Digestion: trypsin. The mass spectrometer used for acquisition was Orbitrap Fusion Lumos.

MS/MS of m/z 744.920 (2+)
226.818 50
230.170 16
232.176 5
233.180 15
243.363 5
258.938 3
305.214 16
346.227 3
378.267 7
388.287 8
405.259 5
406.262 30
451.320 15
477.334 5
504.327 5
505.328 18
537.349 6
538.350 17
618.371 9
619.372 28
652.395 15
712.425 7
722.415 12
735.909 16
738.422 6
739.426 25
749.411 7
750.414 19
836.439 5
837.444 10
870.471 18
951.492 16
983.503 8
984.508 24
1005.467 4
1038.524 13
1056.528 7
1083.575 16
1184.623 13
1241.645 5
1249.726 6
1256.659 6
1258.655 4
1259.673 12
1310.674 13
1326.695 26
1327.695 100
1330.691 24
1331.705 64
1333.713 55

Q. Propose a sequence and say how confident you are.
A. [TMTpro]-TVNMSNSK[TMTpro] (firm, 99%)

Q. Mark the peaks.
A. whole tag 305.214, a1 378.267, b1 406.262, y1 451.320, a2 477.334, b2 505.328, y2 538.350, b3 619.372, y3 652.395, a4 722.415, p-H2O(2+) 735.909, y4 739.426, b4 750.414, b5 837.444, y5 870.471, b6 951.492, y6 984.508, b7 1038.524, y7 1083.575